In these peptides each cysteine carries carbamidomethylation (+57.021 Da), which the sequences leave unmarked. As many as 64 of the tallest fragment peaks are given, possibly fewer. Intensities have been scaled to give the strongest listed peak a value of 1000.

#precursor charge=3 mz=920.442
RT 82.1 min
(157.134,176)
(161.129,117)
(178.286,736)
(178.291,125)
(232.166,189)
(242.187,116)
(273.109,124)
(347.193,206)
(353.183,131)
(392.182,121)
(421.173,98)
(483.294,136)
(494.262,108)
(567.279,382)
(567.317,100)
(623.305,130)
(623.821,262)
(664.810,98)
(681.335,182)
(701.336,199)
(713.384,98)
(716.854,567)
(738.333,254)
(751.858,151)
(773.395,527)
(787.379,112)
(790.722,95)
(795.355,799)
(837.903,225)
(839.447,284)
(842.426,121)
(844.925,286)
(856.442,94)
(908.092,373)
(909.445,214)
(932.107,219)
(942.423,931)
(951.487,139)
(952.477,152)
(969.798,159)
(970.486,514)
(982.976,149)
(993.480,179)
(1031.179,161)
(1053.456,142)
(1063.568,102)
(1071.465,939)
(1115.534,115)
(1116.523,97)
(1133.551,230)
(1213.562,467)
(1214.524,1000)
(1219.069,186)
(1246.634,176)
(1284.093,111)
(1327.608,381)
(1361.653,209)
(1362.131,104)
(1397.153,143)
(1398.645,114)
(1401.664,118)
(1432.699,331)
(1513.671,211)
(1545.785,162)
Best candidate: no confident match
Neutral mass: 2758.304 Da

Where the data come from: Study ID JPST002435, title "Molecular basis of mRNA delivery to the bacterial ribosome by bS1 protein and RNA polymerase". The sample was taken from Escherichia coli. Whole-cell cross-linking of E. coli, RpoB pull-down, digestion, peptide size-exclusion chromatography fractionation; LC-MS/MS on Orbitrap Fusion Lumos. The sample: fraction: peptide SEC fraction 6. Protease: trypsin. Fragmentation was carried out by HCD, with Orbitrap Fusion Lumos as the instrument.